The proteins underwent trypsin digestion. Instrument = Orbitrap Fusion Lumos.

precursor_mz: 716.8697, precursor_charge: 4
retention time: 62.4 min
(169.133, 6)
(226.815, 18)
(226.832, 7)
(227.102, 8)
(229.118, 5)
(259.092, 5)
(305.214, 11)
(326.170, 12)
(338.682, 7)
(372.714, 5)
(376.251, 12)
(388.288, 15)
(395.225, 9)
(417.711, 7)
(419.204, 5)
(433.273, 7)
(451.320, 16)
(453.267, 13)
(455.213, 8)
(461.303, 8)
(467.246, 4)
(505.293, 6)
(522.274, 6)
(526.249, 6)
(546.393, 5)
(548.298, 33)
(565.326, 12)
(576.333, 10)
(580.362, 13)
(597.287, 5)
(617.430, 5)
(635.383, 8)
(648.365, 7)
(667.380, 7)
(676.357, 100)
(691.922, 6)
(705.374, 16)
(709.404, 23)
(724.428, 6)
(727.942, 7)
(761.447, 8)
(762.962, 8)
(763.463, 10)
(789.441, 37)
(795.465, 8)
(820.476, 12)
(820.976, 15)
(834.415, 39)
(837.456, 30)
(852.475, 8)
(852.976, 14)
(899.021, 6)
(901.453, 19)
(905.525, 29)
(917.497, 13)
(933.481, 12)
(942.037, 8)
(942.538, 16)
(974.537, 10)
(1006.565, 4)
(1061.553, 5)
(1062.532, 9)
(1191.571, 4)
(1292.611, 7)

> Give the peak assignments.
- 451.320: y(1) +K[TMTpro]
- 580.362: y(2) +E
- 709.404: y(3) +E
- 905.525: y(5) +PV
- 453.267: y(5)(2+)
- 837.456: y(13)(2+)
- 376.251: b(1) +[TMTpro]-A
- 505.293: b(2) +E
- 576.333: b(3) +A
- 705.374: b(4) +E
- 834.415: b(5) +E
- 933.481: b(6) +V
- 1062.532: b(7) +E
- 1191.571: b(8) +E
- 1292.611: b(9) +T
- 326.170: int(PEV)
- 455.213: int(PEVE)
- 526.249: int(PEVEA)
- 597.287: int(PEVEAA)
- 305.214: whole tag

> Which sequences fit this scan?
[TMTpro]-AEAEEVEETPEVEAAAPVEEK[TMTpro]
Conf.: almost certain, 99%
Probably co-isolated: [TMTpro]-AGDQIQSGVDAAIK[TMTpro]PGNTLPM[Oxidation]R, 4+, precursor 716.64. Ions: y(3) 419.204, b(2) 433.273, b(3) 548.298, b(4) 676.357, b(5) 789.441, y(8) 901.453, b(6) 917.497, b(8) 1061.553